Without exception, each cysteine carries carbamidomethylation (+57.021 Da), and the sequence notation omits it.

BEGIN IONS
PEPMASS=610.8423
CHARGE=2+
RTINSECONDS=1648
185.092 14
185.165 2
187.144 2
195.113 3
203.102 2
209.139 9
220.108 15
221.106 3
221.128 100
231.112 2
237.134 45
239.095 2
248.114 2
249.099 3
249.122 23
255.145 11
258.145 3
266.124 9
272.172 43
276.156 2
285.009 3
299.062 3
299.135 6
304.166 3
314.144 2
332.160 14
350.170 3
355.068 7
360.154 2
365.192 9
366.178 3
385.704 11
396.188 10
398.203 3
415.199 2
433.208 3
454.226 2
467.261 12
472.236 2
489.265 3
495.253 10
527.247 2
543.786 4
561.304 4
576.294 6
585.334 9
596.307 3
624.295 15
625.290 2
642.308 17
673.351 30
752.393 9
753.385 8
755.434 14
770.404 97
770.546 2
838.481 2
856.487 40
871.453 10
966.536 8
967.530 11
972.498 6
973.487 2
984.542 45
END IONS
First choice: VHQTGIALEPR
Chance of being right: 0.99
Next best: nothing close
Monoisotopic mass: 1219.6673 Da
From protein: Dynein heavy chain (LMXM_33_3880, E9B5I1)
Neutral mass: 1219.670 Da
Residues the ladder does not order: G5-I6, A7-E9, P10-R11
Assignments: 209.139: a2 | 237.134: b2 | 255.145: y2-NH3 | 272.172: y2 | 365.192: b3 | 561.304: y10++ | 585.334: y5 | 755.434: y7 | 838.481: y8-H2O | 856.487: y8 | 966.536: y9-H2O | 967.530: y9-NH3 | 984.542: y9
Looks chimeric with: TFTTPPSNVEK (2+, m/z 610.81): 249.122: b2 | 276.156: y2 | 350.170: b3 | 489.265: y4 | 576.294: y5 | 673.351: y6 | 770.404: y7 | 871.453: y8 | 972.498: y9

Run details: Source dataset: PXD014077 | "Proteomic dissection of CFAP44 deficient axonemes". The sample originates from Leishmania mexicana MHOM/GT/2001/U1103. The study asks how loss of the axonemal protein CFAP44 changes the protein composition of the Leishmania mexicana flagellar axoneme. Flagellar skeletons were purified from CFAP44 knockout promastigotes and the parental Cas9 T7 line and compared by label-free quantitative proteomics. The sample: strain: MHOM/GT/2001/U1103 Cas9 T7; material: flagellar skeletons (axonemes) of promastigotes; genotype: parental (Cas9 T7); extract: detergent- and salt-insoluble flagellar skeleton fraction. Peptides were produced with trypsin as the protease. Run on Q Exactive, fragmented with HCD.